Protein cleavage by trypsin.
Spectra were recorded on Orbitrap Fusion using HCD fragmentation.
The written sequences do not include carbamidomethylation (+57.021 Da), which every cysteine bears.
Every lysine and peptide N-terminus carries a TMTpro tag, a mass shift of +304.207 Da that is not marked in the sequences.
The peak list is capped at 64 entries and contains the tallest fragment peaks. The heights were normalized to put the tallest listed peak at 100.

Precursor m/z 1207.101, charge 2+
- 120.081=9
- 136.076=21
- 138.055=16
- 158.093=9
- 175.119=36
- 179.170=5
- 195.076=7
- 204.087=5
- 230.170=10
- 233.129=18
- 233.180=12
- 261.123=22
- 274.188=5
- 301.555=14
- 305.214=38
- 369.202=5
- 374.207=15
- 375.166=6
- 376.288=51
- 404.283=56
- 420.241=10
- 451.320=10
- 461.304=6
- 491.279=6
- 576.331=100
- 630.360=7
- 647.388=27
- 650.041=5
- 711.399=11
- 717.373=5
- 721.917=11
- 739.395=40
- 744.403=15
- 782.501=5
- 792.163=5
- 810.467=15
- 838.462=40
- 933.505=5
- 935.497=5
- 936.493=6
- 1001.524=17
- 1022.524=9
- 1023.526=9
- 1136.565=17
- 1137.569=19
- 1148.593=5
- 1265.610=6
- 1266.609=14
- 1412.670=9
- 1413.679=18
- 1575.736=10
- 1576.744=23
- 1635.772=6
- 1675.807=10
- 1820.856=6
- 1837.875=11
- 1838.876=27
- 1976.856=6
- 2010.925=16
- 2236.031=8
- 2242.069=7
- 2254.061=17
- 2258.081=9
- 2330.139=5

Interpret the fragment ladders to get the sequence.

With a charge of 2+, the precursor at m/z 1207.101 amounts to 2412.187 Da as a neutral molecule.

Stepping through the y ions from the C-terminus, beginning from water plus a proton (19.018):
y1 175.119: +156.101 = R
y2 274.188: +99.069 = V
y(n) 647.388: +373.200 = an unresolved gap
y(n) 935.497: +288.109 = tentatively C(+57.02) + Q, order unknown
y(n) 1022.524: +87.027 = S
y(n) 1136.565: +114.041 = N
y(n) 1265.610: +129.045 = E
y(n) 1412.670: +147.060 = F
y(n) 1575.736: +163.066 = Y
y(n) 1837.875: +262.139 = tentatively V + Y, order unknown
Last y ion to MH+: 575.32 = tentatively D + R, after taking off the terminal +304.21, order unknown

b series, read from the N-terminus, starting from a proton (1.007):
b1 404.283: +403.276 = V with the terminal +304.21
b2 461.304: +57.021 = G
b3 576.331: +115.027 = D
b4 739.395: +163.064 = Y
b5 838.462: +99.067 = V
b6 1001.524: +163.062 = Y
b7 1148.593: +147.069 = F

So far the sequence reads VGDYVYFENS<288.109><373.200>VR, with masses in place of the unread parts.

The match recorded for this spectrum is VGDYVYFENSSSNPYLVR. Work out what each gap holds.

288.109 = SSN (calculated 288.107)
373.200 = PYL (calculated 373.200)
The whole peptide comes to 2412.192 Da, against 2412.187 measured.

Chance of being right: 99%
Fragment matches: 175.12 [y1]; 274.19 [y2]; 647.39 [y5]; 935.50 [y8]; 1022.52 [y9]; 1136.57 [y10]; 1265.61 [y11]; 1412.67 [y12]; 1575.74 [y13]; 1837.88 [y15]; 404.28 [b1]; 461.30 [b2]; 576.33 [b3]; 739.40 [b4]; 838.46 [b5]; 1001.52 [b6]; 1148.59 [b7]; 158.09 [y1-NH3]; 630.36 [y5-NH3]; 744.40 [y6-NH3]; 1820.86 [y15-NH3]; 376.29 [a1]; 711.40 [a4]; 810.47 [a5]; 233.13 [internal PY-CO]; 261.12 [internal PY]; 374.21 [internal PYL]; 375.17 [internal NPY]; 120.08 [immonium F]; 136.08 [immonium Y]; 305.21 [tag ion]; 936.49 [y8 isotope]; 1023.53 [y9 isotope]; 1137.57 [y10 isotope]